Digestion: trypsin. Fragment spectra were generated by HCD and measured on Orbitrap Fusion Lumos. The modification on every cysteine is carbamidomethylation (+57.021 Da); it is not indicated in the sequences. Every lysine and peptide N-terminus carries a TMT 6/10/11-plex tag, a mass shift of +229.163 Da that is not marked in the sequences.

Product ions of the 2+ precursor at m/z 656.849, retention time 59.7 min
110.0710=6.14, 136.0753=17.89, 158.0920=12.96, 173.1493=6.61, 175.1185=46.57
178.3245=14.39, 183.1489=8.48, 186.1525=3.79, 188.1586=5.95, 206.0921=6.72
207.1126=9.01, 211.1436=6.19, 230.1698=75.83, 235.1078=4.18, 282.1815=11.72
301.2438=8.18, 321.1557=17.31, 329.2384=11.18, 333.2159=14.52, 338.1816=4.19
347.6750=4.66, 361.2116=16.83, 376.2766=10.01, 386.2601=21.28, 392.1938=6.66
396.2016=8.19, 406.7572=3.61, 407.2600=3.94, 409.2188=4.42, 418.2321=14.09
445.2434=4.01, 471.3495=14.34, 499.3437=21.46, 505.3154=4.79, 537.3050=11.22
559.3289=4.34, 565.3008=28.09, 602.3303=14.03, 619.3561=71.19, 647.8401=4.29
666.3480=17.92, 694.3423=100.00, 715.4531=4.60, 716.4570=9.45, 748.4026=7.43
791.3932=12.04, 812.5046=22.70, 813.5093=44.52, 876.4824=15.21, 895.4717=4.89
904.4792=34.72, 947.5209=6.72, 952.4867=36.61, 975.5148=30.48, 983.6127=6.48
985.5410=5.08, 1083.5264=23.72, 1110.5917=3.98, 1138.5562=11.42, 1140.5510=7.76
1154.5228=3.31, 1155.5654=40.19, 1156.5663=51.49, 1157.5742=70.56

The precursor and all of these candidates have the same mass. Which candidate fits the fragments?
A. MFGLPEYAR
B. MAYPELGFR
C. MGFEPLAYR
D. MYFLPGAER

The answer is C, MGFEPLAYR. Matches (b and y ions) = 7 for A, 3 for B, 14 for C and 3 for D.

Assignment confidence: confident, 99%
Fragment ions: 136.0753 [immonium Y], 158.0920 [y1-NH3], 175.1185 [y1], 183.1489 [internal PL-CO], 207.1126 [internal AY-CO], 211.1436 [internal PL], 230.1698 [intact tag], 235.1078 [internal AY], 282.1815 [internal PLA], 321.1557 [y2-NH3], 333.2159 [a1], 338.1816 [y2], 361.2116 [b1], 392.1938 [y3-NH3], 409.2188 [y3], 418.2321 [b2], 445.2434 [internal PLAY], 537.3050 [a3], 565.3008 [b3], 602.3303 [y5-NH3], 619.3561 [y5], 647.8401 [p-H2O²⁺], 666.3480 [a4], 694.3423 [b4], 748.4026 [y6], 791.3932 [b5], 876.4824 [a6], 895.4717 [y7], 904.4792 [b6], 947.5209 [a7], 952.4867 [y8], 975.5148 [b7]